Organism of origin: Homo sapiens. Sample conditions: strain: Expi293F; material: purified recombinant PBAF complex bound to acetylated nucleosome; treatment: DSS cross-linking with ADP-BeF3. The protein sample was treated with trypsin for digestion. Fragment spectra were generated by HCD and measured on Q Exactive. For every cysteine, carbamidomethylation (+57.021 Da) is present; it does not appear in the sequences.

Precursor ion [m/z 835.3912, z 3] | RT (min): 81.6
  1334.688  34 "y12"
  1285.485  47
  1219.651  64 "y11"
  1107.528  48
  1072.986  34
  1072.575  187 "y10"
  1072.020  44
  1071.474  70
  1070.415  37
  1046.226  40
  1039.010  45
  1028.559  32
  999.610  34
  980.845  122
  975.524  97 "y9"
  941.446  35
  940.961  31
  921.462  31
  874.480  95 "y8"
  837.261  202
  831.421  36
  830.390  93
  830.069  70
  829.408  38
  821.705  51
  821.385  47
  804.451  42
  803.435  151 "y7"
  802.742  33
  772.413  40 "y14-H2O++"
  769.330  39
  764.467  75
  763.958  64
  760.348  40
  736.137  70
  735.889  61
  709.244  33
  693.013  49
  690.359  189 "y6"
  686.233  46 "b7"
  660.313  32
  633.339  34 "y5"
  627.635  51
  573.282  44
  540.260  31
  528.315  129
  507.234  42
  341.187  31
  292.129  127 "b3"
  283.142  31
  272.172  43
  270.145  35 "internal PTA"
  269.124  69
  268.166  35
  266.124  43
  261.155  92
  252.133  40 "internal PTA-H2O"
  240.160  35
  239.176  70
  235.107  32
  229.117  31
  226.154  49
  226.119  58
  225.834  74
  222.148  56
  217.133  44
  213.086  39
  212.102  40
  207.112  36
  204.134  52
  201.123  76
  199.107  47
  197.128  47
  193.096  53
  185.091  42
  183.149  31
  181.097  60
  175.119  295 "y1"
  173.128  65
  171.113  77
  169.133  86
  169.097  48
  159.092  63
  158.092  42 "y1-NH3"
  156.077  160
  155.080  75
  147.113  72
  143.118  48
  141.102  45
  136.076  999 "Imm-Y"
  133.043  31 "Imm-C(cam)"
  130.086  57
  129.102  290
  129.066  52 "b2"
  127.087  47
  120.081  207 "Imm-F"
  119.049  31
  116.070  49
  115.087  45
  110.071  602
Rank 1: AGYAGEDCPKVDFPTAIGMVVER + a sodium ion in place of a proton (+21.982 Da) (site open)
Confidence: fairly high
Protein's organism: Homo sapiens; Neutral mass: 2503.152 Da